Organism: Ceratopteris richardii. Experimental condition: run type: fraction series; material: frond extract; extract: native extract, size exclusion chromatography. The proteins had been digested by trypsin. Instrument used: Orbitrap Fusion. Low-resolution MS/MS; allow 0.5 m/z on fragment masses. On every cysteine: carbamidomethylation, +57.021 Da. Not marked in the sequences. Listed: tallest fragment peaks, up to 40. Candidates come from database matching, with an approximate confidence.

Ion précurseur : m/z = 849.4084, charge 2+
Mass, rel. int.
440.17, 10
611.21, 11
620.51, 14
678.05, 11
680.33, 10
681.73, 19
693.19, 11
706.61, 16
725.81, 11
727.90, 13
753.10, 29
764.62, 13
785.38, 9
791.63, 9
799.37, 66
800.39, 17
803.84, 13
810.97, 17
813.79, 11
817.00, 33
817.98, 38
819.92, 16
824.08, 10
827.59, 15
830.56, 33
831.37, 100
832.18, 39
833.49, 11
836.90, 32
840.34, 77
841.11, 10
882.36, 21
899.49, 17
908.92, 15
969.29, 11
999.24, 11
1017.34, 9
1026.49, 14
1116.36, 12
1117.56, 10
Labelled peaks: 440.17 (b4-NH3); 611.21 (y5); 785.38 (y14 2+); 799.37 (y7); 840.34 (parent-H2O 2+); 882.36 (b8-NH3); 899.49 (b8); 1026.49 (y9)
Top candidate: QLSQSQQVSTSSFDR (fairly confident, 90%)
Mods: none; Elemental formula: C69H112N22O28; Explained intensity: 27%; Protein: Mitochondrial import receptor subunit TOM20 (KP509_13G060400, A0A8T2TI25); Protein positions: 143-157; Protein's organism: Ceratopteris richardii; Neutral mass: 1696.802 Da; Order taken from the database: L2-Q6, Q7-V8, S9-T10, S11-R15